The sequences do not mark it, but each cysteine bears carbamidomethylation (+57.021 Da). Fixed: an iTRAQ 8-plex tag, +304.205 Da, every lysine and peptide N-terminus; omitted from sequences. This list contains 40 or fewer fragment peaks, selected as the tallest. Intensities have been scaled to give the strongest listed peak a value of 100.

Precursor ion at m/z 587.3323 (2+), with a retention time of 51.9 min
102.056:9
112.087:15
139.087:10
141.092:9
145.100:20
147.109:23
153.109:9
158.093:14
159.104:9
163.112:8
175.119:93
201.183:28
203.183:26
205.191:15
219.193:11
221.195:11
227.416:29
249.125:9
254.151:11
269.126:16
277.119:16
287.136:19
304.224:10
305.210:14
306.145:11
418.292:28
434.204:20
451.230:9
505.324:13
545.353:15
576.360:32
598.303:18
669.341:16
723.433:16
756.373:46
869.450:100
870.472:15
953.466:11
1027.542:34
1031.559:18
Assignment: LSAFFER
Confidence in the match: 98%
Close rivals: nothing close
PTMs: only the fixed ones; Formula: C48[13C]7H84N13[15N]O14; Monoisotopic mass: 1172.6497 Da; Share of listed intensity explained: 43%; Order not shown by the fragments: F5-E6
Peak labels: 175.119 [y1 +R], 451.230 [y3 +FE], 598.303 [y4 +F], 669.341 [y5 +A], 756.373 [y6 +S], 418.292 [b1 +L], 505.324 [b2 +S], 576.360 [b3 +A], 723.433 [b4 +F], 158.093 [y1-NH3], 287.136 [y2-NH3], 434.204 [y3-NH3], 306.145 [internal SAF], 102.056 [imm E], 112.087 [imm R-NH3]

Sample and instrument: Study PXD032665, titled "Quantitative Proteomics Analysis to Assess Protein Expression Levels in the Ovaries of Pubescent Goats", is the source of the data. Sample origin: Capra hircus. The protein sample was treated with trypsin for digestion. Instrument of acquisition: Q Exactive HF.